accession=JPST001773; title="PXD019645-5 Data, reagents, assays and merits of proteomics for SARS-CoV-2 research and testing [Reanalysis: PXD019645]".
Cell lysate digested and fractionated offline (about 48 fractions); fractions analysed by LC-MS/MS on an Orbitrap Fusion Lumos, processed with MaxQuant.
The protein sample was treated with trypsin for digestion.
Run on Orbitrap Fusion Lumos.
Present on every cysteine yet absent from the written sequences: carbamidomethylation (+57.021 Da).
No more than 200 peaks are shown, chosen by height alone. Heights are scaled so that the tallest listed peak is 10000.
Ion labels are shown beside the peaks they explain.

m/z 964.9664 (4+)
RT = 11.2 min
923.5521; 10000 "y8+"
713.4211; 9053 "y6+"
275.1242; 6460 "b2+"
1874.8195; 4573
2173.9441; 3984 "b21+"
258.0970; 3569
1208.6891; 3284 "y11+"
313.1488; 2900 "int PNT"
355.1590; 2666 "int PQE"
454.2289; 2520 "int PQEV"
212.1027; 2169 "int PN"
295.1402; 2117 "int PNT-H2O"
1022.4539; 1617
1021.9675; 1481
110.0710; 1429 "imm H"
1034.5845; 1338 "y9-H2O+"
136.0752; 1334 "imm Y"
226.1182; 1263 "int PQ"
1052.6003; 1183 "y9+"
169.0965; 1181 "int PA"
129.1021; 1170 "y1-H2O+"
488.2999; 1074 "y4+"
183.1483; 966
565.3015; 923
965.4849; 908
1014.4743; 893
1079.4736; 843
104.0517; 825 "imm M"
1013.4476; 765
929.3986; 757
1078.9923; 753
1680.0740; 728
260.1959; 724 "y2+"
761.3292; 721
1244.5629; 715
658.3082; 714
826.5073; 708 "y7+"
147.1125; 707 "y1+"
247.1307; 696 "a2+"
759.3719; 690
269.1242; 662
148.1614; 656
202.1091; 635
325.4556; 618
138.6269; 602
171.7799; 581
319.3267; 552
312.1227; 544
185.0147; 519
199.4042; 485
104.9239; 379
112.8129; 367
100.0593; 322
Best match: HHPSNKEEEGLANGSAAEPAM[+15.9949]PNTYGVEPLPQEVLK (good, 85%) or HHP[+15.9949]SNKEEEGLANGSAAEPAMPNTYGVEPLPQEVLK (speculative, 5%)
Too few site-determining ions to place the modification firmly.
Formula: C166H258N46O58S; Monoisotopic mass: 3855.8374 Da; Precursor mass error: -0.2 ppm; Intensity explained: 67%; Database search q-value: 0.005; Precursor neutral mass: 3855.836 Da; Order not fixed by the main ion series: P3-M21, P22-Y25, G26-V27, P31-Q32, E33-V34